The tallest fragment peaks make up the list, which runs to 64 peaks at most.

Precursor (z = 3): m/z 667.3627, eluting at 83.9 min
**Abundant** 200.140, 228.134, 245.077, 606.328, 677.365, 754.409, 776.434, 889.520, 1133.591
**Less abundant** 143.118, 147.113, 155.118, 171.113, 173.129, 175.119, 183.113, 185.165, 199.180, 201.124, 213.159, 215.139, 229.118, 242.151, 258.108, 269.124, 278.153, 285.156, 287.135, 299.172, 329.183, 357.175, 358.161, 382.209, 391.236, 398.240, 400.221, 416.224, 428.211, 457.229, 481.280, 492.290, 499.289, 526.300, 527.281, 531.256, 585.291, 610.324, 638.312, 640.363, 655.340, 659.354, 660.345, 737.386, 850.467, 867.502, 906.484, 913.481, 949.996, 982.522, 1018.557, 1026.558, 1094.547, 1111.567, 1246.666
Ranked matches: {"NIGLQEVLDELVANTLMK": 0.99}
Modifications: none
Mass error: +0.1 ppm
Explained intensity: 86%
Cleavages seen: 16 of 17
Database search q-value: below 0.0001
Neutral mass: 1999.066 Da
Residues whose order the peaks leave open: N1-I2
Interpreted peaks:
143.12 int. IG-CO
147.11 y1
171.11 int. IG
185.17 int. VL-CO
200.14 a2
201.12 int. EV-CO
213.16 int. VL
215.14 int. TL
228.13 b2
229.12 int. EV
242.15 int. LQ
245.08 int. DE
258.11 int. QE
269.12 int. ANT-H2O
278.15 y2
285.16 b3
287.14 int. ANT
299.17 int. GLQ
329.18 int. NTL
357.18 int. QEV
358.16 int. LDE
391.24 y3
398.24 b4
400.22 int. ANTL
428.21 int. GLQE
457.23 int. EVLD
492.29 y4
526.30 b5
606.33 y5
638.31 b6-NH3
655.34 b6
659.35 y6-H2O
660.35 y6-NH3
677.37 y6
737.39 b7-NH3
754.41 b7
776.43 y7
850.47 b8-NH3
867.50 b8
889.52 y8
982.52 b9
1018.56 y9
1094.55 b10-NH3
1111.57 b10
1133.59 y10
1246.67 y11

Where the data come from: The sample comes from Maribacter sp. MAR_2009_72. Conditions of this sample: strain: MAR_2009_72 (DSM 29384); material: cells; medium: HaHa_100V with 0.3 g/L casamino acids; treatment: galactose; dose: 2 g/L; time: harvest at OD600 0.25. Protease used: trypsin. Fragmentation was carried out by HCD, with Q Exactive HF as the instrument.